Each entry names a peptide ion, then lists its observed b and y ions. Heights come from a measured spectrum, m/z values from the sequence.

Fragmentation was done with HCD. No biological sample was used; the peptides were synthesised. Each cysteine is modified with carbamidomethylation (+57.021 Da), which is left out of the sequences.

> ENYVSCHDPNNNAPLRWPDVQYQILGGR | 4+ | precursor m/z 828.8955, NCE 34
175.119	204	y(1)
244.093	480	b(2)
289.162	275	y(3)
402.246	512	y(4)
407.156	208	b(3)
506.225	30	b(4)
515.330	465	y(5)
643.389	358	y(6)
716.373	33	y(12)++
794.423	38	y(13)++
806.452	447	y(7)
850.965	31	y(14)++
854.098	41	y(22)+++
899.492	999	y(15)++
934.510	102	y(8)
935.010	232	y(16)++
969.475	61	y(25)+++
992.032	111	y(17)++
1005.373	129	b(8)
1033.579	183	y(9)
1049.053	100	y(18)++
1140.498	71	b(19)++
1148.606	28	y(10)
1154.601	347	y(20)++
1190.032	38	b(20)++
1212.114	51	y(21)++
1245.659	112	y(11)
1254.062	40	b(21)++
1431.738	61	y(12)

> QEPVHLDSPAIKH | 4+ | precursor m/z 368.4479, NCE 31
156.077	999	y(1)
199.132	22	y(3)++
234.650	5	y(4)++
258.108	25	b(2)
283.176	327	y(5)++
284.172	217	y(2)
296.148	4	b(5)++
326.692	120	y(6)++
339.854	103	y(9)+++
352.690	9	b(6)++
372.877	56	y(10)+++
384.206	35	y(7)++
397.256	171	y(3)
405.228	94	y(11)+++
440.748	50	y(8)++
453.719	12	b(8)++
468.293	189	y(4)
509.277	113	y(9)++
558.812	20	y(10)++
565.346	120	y(5)
591.289	4	b(5)
607.338	10	y(11)++
652.378	42	y(6)
767.405	35	y(7)
880.489	20	y(8)

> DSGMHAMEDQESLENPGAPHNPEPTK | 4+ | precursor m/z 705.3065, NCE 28
147.113	192	y(1)
203.066	79	b(2)
260.088	18	b(3)
345.213	201	y(3)
382.196	43	y(11)+++
430.157	57	b(8)++
460.235	124	y(8)++
487.671	148	b(9)++
500.920	31	y(14)+++
524.265	70	y(10)++
528.187	59	b(5)
551.700	112	b(10)++
571.309	152	y(5)
572.791	999	y(11)++
599.224	102	b(6)
616.221	145	b(11)++
629.812	412	y(12)++
659.737	89	b(12)++
694.334	511	y(13)++
730.265	164	b(7)
750.876	391	y(14)++
794.392	704	y(15)++
858.913	157	y(16)++
919.463	310	y(8)
974.334	202	b(9)
990.500	41	y(9)
1047.522	49	y(10)
1102.393	121	b(10)
1231.435	74	b(11)
1318.467	37	b(12)

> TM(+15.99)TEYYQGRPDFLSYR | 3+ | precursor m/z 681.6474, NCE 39
175.119	819	y(1)
249.090	537	b(2)
338.182	355	y(2)
350.138	118	b(3)
425.214	162	y(3)
449.227	66	y(7)++
479.181	14	b(4)
527.277	50	y(8)++
538.298	135	y(4)
555.788	238	y(9)++
619.817	244	y(10)++
685.367	999	y(5)
701.349	571	y(11)++
782.881	715	y(12)++
800.394	92	y(6)
847.402	373	y(13)++
897.446	702	y(7)
897.926	502	y(14)++

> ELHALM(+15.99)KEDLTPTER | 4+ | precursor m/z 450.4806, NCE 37
175.119	304	y(1)
226.119	15	b(4)++
243.134	9	b(2)
251.635	349	y(4)++
304.162	99	y(2)
380.193	205	b(3)
405.209	503	y(3)
433.220	197	b(11)+++
451.230	121	b(4)
502.262	999	y(4)
542.261	51	b(9)++
542.268	51	b(14)+++
564.314	81	b(5)
603.310	11	y(5)
710.361	32	y(12)++
711.349	62	b(6)
1083.514	11	b(9)